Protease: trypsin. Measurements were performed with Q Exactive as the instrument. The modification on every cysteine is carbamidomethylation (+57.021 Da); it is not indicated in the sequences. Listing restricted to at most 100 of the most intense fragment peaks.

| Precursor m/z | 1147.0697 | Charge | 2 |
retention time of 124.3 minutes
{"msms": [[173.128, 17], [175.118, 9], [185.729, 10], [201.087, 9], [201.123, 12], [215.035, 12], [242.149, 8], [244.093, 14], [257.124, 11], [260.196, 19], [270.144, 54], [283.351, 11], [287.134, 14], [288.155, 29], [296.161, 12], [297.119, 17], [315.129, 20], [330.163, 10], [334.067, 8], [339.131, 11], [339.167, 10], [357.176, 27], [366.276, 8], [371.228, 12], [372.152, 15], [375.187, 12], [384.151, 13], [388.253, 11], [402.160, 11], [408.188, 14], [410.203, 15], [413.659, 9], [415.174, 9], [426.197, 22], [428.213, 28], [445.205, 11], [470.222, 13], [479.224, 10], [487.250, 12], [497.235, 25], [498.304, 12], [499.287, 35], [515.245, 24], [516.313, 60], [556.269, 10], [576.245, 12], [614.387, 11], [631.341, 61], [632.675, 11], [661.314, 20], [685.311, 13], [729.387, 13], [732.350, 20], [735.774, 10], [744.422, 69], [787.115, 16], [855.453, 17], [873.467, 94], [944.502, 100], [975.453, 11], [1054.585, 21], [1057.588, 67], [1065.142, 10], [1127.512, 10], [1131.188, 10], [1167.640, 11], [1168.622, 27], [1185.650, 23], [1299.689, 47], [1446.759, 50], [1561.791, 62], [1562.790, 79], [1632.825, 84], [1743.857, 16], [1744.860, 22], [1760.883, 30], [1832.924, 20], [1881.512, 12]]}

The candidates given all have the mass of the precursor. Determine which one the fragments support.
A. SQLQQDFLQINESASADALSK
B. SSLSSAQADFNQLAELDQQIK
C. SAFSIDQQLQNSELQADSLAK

B. Per candidate, the matched b and y ions number 1 for A, 18 for B and 0 for C.

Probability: 0.99
Peak labels:
y8: 944.502
y7: 873.467
y14: 1632.825
y13 M+1: 1562.790
y6: 744.422
y9: 1057.588
y13: 1561.791
y5: 631.341
y4: 516.313
b3-H2O: 270.144
y12: 1446.759
y11: 1299.689
y4-NH3: 499.287
y15: 1760.883
b3: 288.155
y10-NH3: 1168.622
b4-H2O: 357.176
b6-H2O: 515.245
y10: 1185.650
y15-NH3 M+1: 1744.860
b8: 732.350
b7: 661.314
int. QAD: 315.129
y2: 260.196
y7-H2O: 855.453
int. SL-CO: 173.128
y15-NH3: 1743.857
int. DQQ: 372.152
int. DQ: 244.093
int. SAQ: 287.134
y3-NH3: 371.228
b4: 375.187
int. SL: 201.123
y4-H2O: 498.304
y3: 388.253
y10-H2O: 1167.640
int. QQ: 257.124
int. AE: 201.087
int. QL: 242.149